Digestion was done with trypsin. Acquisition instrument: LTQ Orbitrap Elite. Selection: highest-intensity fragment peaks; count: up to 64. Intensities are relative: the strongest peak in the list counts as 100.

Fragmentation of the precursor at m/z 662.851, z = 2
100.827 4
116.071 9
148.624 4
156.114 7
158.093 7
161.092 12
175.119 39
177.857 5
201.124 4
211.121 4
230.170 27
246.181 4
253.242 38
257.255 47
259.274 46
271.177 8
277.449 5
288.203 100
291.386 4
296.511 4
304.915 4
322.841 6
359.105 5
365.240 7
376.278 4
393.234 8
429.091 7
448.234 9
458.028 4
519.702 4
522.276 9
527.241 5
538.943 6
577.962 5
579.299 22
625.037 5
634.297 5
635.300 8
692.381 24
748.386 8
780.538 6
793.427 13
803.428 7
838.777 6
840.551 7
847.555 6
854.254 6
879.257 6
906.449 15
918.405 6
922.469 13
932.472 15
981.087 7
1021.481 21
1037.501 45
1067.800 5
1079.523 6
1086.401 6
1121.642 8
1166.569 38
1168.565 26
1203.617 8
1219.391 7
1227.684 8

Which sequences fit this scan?
(tmt)-YEGITEDIR, probability 99%

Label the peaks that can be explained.
y2 288.20; b7 1037.50; y1 175.12; whole tag 230.17; b4 692.38; b3 579.30; y8 932.47; b6 922.47; b5 793.43; b2 522.28; y2-NH3 271.18; b1 393.23; y7 803.43; y1-NH3 158.09; a1 365.24

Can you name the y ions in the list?
y1, y2, y7 and y8.

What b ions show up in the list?
b1, b2, b3, b4, b5, b6 and b7.

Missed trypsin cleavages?
It has none.